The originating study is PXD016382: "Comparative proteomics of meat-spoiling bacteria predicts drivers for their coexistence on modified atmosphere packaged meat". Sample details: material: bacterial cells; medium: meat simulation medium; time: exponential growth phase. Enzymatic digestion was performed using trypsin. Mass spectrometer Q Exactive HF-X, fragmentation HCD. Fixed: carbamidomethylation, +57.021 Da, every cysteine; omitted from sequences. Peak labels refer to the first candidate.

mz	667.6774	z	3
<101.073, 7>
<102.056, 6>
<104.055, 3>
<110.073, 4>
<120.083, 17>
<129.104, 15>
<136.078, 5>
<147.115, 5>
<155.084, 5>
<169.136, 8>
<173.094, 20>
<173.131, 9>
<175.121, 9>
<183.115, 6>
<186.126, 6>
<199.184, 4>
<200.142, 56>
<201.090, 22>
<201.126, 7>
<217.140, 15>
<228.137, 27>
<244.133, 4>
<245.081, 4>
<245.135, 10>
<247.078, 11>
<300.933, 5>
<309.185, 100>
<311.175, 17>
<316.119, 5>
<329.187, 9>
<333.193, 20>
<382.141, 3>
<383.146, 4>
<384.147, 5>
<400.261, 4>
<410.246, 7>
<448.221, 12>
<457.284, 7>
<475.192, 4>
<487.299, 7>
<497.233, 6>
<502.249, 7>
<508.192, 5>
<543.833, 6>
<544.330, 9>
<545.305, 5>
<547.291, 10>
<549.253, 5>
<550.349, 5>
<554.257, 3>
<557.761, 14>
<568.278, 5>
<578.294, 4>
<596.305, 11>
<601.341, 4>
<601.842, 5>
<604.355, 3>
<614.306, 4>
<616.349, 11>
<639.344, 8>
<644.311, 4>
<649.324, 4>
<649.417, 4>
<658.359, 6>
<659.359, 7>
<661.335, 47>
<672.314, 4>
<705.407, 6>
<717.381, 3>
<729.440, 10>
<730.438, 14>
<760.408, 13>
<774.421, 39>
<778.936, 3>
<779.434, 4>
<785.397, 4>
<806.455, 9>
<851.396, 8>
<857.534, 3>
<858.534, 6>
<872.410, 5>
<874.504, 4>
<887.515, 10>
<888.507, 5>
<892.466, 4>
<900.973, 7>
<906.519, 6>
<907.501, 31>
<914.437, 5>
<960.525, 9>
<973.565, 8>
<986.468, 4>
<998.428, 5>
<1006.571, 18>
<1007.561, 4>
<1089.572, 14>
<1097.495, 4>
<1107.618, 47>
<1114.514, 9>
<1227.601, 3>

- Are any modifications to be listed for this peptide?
  No modification to report.

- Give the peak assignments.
  661.335 y6, 774.421 y7, 201.090 b2, 173.094 a2, 333.193 y3, 557.761 b10^2+, 448.221 y4, 547.291 y5, 175.121 y1, 1114.514 b10, 900.973 y16^2+, 101.073 Imm-Q, 102.056 Imm-E, 316.119 b3, 872.410 b8, 549.253 b10-NH3^2+, 1097.495 b10-NH3, 644.311 y6-NH3, 614.306 b11^2+, 779.434 y14^2+ isotope, 778.936 y14^2+, 1227.601 b11

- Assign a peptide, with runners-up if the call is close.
  AEDEGKELNQLINVDGTR, 99%
Looks chimeric with: NITVTTTFGPGVK (2+), giving 147.115 y1, 228.137 b2, 329.187 b3, 400.261 y4, 457.284 y5, 604.355 y6, 705.407 y7, 806.455 y8, 907.501 y9, 1006.571 y10, 1089.572 b11, 1107.618 y11